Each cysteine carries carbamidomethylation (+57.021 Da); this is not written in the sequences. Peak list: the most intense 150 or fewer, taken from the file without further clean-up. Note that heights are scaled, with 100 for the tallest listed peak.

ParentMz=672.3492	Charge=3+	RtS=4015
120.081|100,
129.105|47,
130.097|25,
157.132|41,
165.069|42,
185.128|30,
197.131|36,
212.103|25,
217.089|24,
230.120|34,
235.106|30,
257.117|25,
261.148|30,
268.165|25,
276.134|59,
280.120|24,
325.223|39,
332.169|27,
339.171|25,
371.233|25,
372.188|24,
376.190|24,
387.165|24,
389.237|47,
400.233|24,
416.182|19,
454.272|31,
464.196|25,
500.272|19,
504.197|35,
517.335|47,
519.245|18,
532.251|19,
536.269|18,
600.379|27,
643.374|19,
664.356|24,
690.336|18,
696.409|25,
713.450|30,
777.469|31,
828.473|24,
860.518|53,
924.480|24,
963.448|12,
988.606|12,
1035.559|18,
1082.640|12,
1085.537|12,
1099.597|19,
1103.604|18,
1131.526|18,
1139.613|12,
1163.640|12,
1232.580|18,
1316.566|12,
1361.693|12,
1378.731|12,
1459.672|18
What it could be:
1. ALM[Oxidation]QLDFQQFLM[Oxidation]KLEK (highly likely)
Formula: C91H147N21O26S2
Bonds covered: 7 of 15
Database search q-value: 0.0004
From protein: Syndetin (Vps50, Q8CI71)
Organism: Mus musculus
Precursor neutral mass: 2014.026 Da
Residues the ladder does not order: A1-L2, Q4-D6, F7-Q8, Q9-F10, L11-M12, L14-K16
Fragment assignments:
- imm F, 120.081
- a2, 157.132
- b2, 185.128
- b3-64, 268.165
- b3, 332.169
- y3-18, 371.233
- y3, 389.237
- y4, 517.335
- y10^2, 664.356
- y6-64, 713.450
- y6, 777.469
- y7-64, 860.518
- b8, 963.448
- y8-17, 1035.559
- y11-64, 1378.731

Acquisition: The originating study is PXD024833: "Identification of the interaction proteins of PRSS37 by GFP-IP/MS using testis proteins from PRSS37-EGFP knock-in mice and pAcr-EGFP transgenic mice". Sample source (organism): Mus musculus. Sample conditions: material: testis; genotype: pAcr-EGFP transgenic; extract: anti-GFP immunoprecipitation. Peptides were generated by digestion with trypsin. Acquisition instrument: TripleTOF 5600.